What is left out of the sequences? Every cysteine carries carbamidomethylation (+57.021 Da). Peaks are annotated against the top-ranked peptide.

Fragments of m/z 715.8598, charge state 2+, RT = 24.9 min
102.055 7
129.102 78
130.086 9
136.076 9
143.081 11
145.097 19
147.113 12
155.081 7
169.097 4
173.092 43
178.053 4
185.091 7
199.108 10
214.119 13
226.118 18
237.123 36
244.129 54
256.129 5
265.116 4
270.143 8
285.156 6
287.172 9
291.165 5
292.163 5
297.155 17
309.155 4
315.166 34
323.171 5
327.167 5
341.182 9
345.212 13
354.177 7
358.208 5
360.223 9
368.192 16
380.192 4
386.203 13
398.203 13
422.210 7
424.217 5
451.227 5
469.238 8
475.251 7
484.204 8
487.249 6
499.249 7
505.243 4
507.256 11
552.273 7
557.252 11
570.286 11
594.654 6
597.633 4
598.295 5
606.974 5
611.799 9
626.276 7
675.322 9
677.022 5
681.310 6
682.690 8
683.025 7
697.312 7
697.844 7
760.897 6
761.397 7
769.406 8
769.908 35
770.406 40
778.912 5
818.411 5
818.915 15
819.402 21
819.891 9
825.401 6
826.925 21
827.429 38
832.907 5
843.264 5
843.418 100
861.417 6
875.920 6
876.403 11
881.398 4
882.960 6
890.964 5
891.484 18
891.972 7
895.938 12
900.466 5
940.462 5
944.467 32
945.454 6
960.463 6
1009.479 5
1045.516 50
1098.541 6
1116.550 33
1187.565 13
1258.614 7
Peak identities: 147.113 (y1), 360.223 (y4), 475.251 (y5), 675.322 (y7), 843.418 (y9), 422.210 (y9(2+)), 944.467 (y10), 1045.516 (y11), 1116.550 (y12), 1258.614 (y14), 173.092 (b2), 244.129 (b3), 315.166 (b4), 386.203 (b5), 487.249 (b6), 827.429 (b10), 129.102 (y1-H2O), 130.086 (y1-NH3), 825.401 (y9-H2O), 1098.541 (y12-H2O), 155.081 (b2-H2O), 226.118 (b3-H2O), 297.155 (b4-H2O), 368.192 (b5-H2O), 469.238 (b6-H2O), 570.286 (b7-H2O), 145.097 (a2), 287.172 (a4), 358.208 (a5), 143.081 (int. AA), 169.097 (int. PA), 199.108 (int. TP), 214.119 (int. AAA), 270.143 (int. TPA), 285.156 (int. AAAA), 341.182 (int. TPAA), 484.204 (int. PAAED), 102.055 (immonium E)
Best match: TAAAATTPAAEDAAAK [99%]
Modifications: none
Molecular formula: C59H99N17O24
Calculated monoisotopic mass: 1429.7049 Da
Precursor mass error: +0.1 ppm
Share of listed intensity explained: 57%
Source protein: Neuromodulin (GAP43, P17677)
Residues: 175-190
Neutral mass: 1429.705 Da

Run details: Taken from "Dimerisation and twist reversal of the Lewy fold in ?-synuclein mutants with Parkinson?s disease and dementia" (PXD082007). The sample comes from Homo sapiens. Conditions of this sample: material: brain; extract: sarkosyl-insoluble fraction; method: label-free LC-MS/MS, Q Exactive Plus. Digestion was done with trypsin. Acquired with HCD fragmentation.